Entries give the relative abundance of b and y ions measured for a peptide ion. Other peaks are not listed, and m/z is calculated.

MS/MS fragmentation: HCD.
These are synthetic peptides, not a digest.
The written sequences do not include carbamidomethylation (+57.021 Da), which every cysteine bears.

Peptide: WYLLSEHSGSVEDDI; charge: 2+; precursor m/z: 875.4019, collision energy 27
132.102, 18.9 (y1)
247.129, 23.8 (y2)
350.150, 100.0 (b2)
362.156, 7.8 (y3)
463.234, 53.2 (b3)
491.198, 7.8 (y4)
580.772, 5.7 (b10++)
809.855, 20.1 (b14++)
821.352, 7.9 (y8)
929.452, 8.4 (b7)
958.411, 13.9 (y9)
1087.454, 14.1 (y10)
1160.537, 18.1 (b10)
1174.486, 62.2 (y11)
1259.605, 26.4 (b11)
1287.570, 54.6 (y12)
1388.648, 35.7 (b12)
1400.654, 77.8 (y13)
1503.675, 13.7 (b13)
1563.717, 16.5 (y14)
1618.702, 17.7 (b14)

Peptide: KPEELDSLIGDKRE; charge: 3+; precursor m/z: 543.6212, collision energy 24
148.060, 14.5 (y1)
216.632, 16.5 (y3++)
226.155, 11.0 (b2)
302.656, 15.0 (y5++)
355.198, 2.8 (b3)
359.198, 28.5 (y6++)
400.195, 4.3 (b7++)
415.740, 4.5 (y7++)
432.257, 15.2 (y3)
456.737, 4.4 (b8++)
459.256, 25.5 (y8++)
513.279, 2.5 (b9++)
516.770, 1.9 (y9++)
547.283, 5.8 (y4)
573.312, 2.3 (y10++)
604.305, 62.6 (y5)
637.833, 4.5 (y11++)
702.354, 24.0 (y12++)
712.351, 12.7 (b6)
717.389, 25.4 (y6)
741.402, 2.4 (b13++)
750.881, 100.0 (y13++)
799.383, 19.4 (b7)
912.467, 30.9 (b8)
917.505, 2.5 (y8)
1025.551, 2.4 (b9)
1197.600, 3.9 (b11)

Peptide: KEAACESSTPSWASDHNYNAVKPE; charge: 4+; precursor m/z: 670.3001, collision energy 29
148.060, 9.6 (y1)
245.113, 100.0 (y2)
258.145, 2.8 (b2)
280.628, 3.6 (b5++)
329.182, 4.6 (b3)
345.150, 8.7 (b6++)
373.208, 24.7 (y3)
388.666, 7.6 (b7++)
400.219, 9.8 (b4)
472.277, 2.5 (y4)
536.265, 3.7 (y9++)
543.314, 5.8 (y5)
560.250, 14.9 (b5)
572.266, 38.5 (y15+++)
605.948, 3.7 (y16+++)
637.294, 12.2 (y11++)
657.357, 4.2 (y6)
672.813, 19.2 (y12++)
689.292, 19.2 (b6)
765.852, 18.1 (y13++)
776.324, 13.8 (b7)
809.368, 20.4 (y14++)
820.420, 5.2 (y7)
844.380, 2.4 (b23+++)
857.895, 48.1 (y15++)
863.356, 11.8 (b8)
908.418, 3.4 (y16++)
964.404, 20.5 (b9)
1148.489, 2.5 (b11)

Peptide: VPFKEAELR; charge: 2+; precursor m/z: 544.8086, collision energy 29
175.119, 10.4 (y1)
197.128, 12.9 (b2)
288.203, 15.9 (y2)
344.197, 1.9 (b3)
373.214, 6.2 (y6++)
446.748, 8.5 (y7++)
472.292, 2.0 (b4)
495.274, 100.0 (y8++)
617.325, 19.2 (y5)
745.420, 23.1 (y6)
801.414, 6.5 (b7)
892.489, 23.4 (y7)
989.541, 7.3 (y8)

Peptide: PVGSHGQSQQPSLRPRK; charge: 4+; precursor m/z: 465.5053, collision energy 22
197.128, 11.8 (b2)
239.624, 6.6 (b5++)
268.135, 2.8 (b6++)
332.164, 8.3 (b7++)
375.680, 0.9 (b8++)
399.567, 1.4 (y10+++)
427.272, 3.6 (y7++)
461.260, 57.3 (y12+++)
478.241, 5.6 (b5)
491.301, 3.0 (y8++)
506.946, 4.2 (y13+++)
535.957, 1.1 (y14+++)
554.964, 100.0 (y15+++)
587.987, 60.1 (y16+++)
598.847, 17.3 (y10++)
662.876, 3.8 (y11++)
691.387, 6.5 (y12++)